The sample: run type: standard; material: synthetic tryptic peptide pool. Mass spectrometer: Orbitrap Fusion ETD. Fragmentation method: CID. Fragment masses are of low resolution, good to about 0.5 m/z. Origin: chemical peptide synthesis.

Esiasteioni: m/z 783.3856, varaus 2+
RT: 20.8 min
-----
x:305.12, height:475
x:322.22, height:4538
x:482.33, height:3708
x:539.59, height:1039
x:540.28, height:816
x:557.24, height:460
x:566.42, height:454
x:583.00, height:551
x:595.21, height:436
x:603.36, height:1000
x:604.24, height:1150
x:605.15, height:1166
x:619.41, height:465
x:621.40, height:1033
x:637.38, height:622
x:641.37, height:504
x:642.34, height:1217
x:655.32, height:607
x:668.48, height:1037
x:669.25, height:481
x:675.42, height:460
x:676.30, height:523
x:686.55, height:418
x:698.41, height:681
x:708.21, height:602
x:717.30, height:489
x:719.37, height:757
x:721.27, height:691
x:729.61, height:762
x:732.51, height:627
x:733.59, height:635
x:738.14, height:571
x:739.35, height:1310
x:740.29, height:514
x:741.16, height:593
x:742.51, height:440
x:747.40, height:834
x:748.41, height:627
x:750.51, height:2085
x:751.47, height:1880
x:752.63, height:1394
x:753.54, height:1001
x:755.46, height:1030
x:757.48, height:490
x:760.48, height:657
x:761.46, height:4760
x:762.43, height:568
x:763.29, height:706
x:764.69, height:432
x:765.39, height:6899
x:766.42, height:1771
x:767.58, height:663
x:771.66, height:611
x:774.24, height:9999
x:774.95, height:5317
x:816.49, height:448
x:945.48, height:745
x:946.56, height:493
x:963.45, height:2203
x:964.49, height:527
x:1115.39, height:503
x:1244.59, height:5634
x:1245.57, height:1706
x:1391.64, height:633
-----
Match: TKEEDGREAVEFR - near certain
Monoisotopic mass: 1564.7481 Da | Error: +5.4 ppm | Intensity explained: 42% | Bonds covered: 5 of 12 | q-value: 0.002 | Order not shown by the fragments: T1-D5, G6-R7, A9-E11
Peak assignments: 322.22 y2 +FR, 621.40 y5 +AVE, 750.51 y6 +E, 963.45 y8 +GR, 482.33 y8^2, 816.49 b7, 1244.59 b11, 1391.64 b12 +F, 305.12 y2-NH3, 642.34 b6-H2O, 603.36 b5 or y5-H2O, 604.24 y10^2 or y5-NH3, 774.24 p-H2O^2, 964.49 y8 M+1, 1245.57 b11 M+1